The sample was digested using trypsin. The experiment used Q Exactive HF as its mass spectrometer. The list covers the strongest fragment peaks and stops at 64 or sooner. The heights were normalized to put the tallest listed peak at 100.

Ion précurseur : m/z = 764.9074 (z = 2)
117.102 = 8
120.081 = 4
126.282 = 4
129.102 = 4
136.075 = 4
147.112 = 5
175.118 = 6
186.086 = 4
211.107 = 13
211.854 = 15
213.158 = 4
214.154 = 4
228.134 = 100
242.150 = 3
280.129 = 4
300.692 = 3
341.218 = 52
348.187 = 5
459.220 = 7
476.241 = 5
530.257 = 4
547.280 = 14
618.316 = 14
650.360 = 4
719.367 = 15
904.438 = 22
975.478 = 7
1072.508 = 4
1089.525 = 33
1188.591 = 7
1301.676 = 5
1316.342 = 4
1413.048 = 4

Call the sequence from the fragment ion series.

The precursor sits at m/z 764.9074 with charge 2+, so the neutral mass is 1527.800 Da.

Series: y; read from: C-terminus; start: water plus a proton (19.018):
y1 147.112: +128.094 = K
y3 348.187: +201.075 = a gap (could be N + S, in either order)
y4 476.241: +128.054 = Q
y5 547.280: +71.039 = A
y6 618.316: +71.036 = A
y7 719.367: +101.051 = T
y9 904.438: +185.071 = a gap (could be A + N, or G + Q, in either order)
y10 975.478: +71.040 = A
y11 1089.525: +114.047 = N
y12 1188.591: +99.066 = V
y13 1301.676: +113.085 = L/I
The whole peptide (MH+) lies 227.13 above the last y ion, matching a gap (could be A + R, or L/I + N, or Q + V, in either order)

b series from the N-terminal end, starting value H+ (1.007):
b2 228.134: +227.127 = a gap (could be A + R, or L/I + N, or Q + V, in either order)
b3 341.218: +113.084 = L/I

Result: <227.127>LVNA<185.071>TAAQ<201.075>K, incomplete where a mass is shown. Mass does not tell L from I, so L stands for either.

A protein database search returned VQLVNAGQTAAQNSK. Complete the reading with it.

Gap 227.127 -> VQ (227.127)
Gap 185.071 -> GQ (185.080)
Gap 201.075 -> NS (201.075)
The whole peptide comes to 1527.801 Da, against 1527.800 measured.

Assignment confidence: very high, 99%
Peak identities:
129.102: y1-18
147.112: y1
186.086: int(NA)
211.107: b2-17
213.158: int(LV)
214.154: int(QL-28)
228.134: b2
242.150: int(QL)
341.218: b3
348.187: y3
459.220: y4-17
476.241: y4
530.257: y5-17
547.280: y5
618.316: y6
719.367: y7
904.438: y9
975.478: y10
1072.508: y11-17
1089.525: y11
1188.591: y12
1301.676: y13